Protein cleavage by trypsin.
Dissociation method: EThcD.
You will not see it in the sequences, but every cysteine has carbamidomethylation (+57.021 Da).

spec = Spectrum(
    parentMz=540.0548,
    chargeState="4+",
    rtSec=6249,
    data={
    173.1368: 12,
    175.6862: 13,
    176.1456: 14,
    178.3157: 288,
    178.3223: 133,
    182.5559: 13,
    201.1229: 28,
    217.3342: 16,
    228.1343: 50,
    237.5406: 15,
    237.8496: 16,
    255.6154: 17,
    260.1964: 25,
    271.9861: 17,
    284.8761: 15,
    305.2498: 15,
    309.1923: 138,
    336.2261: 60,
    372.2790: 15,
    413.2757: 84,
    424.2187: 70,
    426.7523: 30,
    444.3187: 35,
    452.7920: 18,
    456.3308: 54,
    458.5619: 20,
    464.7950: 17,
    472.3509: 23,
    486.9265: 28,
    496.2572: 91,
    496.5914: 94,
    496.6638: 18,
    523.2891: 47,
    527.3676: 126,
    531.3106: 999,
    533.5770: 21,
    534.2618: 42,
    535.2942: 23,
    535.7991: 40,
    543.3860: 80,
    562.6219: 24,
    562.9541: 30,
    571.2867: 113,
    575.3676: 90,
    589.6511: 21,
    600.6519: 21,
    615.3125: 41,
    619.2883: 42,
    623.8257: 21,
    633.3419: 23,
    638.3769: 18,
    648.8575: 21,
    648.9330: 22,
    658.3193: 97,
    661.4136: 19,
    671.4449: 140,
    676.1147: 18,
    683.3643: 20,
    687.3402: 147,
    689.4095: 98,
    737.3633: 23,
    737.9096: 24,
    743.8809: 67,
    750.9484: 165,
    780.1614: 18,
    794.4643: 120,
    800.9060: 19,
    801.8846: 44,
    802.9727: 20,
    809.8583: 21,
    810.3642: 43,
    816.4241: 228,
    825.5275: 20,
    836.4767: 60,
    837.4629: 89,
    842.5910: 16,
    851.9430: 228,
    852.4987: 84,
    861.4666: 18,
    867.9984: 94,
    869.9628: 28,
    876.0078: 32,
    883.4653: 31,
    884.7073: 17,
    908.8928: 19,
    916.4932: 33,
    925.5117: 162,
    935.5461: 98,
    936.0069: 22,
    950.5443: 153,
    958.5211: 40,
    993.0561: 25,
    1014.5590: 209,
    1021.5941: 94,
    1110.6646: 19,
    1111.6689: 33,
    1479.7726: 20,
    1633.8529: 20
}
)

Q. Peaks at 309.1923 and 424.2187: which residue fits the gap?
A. Spacing 115.0264 -> aspartate (D), residue mass 115.0269.

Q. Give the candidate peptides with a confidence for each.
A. KYDFSKPYTVSGIQALVLK 99%

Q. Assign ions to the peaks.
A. internal TV = 201.12; y2 = 260.20; c2 = 309.19; y6^2 = 336.23; c3 = 424.22; z4 = 456.33; b12^3 = 458.56; y9^2 = 464.80; y4 = 472.35; b13^3 = 496.26; b13^3 M+1 = 496.59; z5 = 527.37; precursor-17^4 = 535.80; y5 = 543.39; b15^3 = 562.62; b15^3 M+1 = 562.95; c4 = 571.29; b10^2 = 615.31; c10^2 = 623.83; b17^3 = 633.34; z12^2 = 638.38; c5 = 658.32; y6 = 671.44; b12^2 = 687.34; b13^2 = 743.88; z14^2 = 750.95; z15^2 = 794.46; c14^2 = 816.42; z8 = 825.53; c15^2 = 851.94; z16^2 = 868.00; y16^2 = 876.01; c7 = 883.47; z17^2 = 925.51; c18^2 = 1014.56; y11-17 = 1111.67